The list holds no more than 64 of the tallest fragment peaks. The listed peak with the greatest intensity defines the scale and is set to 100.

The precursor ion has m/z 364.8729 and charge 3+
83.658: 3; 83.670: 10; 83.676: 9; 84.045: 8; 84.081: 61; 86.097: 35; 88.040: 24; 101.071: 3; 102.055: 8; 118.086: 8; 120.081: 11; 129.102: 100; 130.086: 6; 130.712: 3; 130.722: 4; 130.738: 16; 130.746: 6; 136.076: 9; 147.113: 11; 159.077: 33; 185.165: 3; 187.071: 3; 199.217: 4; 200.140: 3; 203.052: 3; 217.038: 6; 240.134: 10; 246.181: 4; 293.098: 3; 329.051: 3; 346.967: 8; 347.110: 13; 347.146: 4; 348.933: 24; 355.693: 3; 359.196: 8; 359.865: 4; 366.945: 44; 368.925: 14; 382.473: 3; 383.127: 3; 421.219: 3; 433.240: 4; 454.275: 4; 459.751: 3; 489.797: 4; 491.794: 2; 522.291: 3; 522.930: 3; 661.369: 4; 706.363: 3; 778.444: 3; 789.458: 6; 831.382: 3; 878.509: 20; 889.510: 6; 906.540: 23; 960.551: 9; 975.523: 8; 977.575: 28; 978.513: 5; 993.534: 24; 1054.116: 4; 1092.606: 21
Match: DAKKQFEKV (confident)
Mods: none; Formula: C49H81N13O15; Calculated mass: 1091.5975 Da; Precursor error: -0.6 ppm; Share of listed intensity explained: 37%; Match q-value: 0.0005; Source protein: Arf-GAP with coiled-coil, ANK repeat and PH domain-containing protein 2 (ACAP2, Q15057); Position in protein: 122-130; Measured neutral mass: 1091.597 Da
Ions assigned: 84.05 [E-H2O immonium]; 84.08 [K-NH3 immonium]; 88.04 [a1]; 101.07 [Q immonium]; 102.06 [E immonium]; 118.09 [y1]; 120.08 [F immonium]; 159.08 [a2]; 187.07 [b2]; 246.18 [y2]; 359.20 [precursor-NH3+++]; 522.29 [y4]; 778.44 [y6]; 889.51 [y7-NH3]; 906.54 [y7]; 960.55 [y8-NH3]; 975.52 [b8]; 977.58 [y8]; 1092.61 [precursor]

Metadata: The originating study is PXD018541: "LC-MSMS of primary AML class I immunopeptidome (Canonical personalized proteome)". This one is from Homo sapiens. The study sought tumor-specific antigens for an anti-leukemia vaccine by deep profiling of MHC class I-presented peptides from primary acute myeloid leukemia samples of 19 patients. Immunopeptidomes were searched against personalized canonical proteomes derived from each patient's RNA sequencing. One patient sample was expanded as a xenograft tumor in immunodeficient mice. About 98 million thawed leukemic blasts were snap-frozen. MHC class I peptides were immunopurified and analysed by label-free LC-MS/MS on a Q Exactive HF, mostly in two technical replicates per sample. Sample conditions: material: leukemic blasts; clinical group: acute myeloid leukemia; extract: MHC class I peptides. Data were acquired on peptides that had not been treated with a protease. Instrument: Q Exactive HF.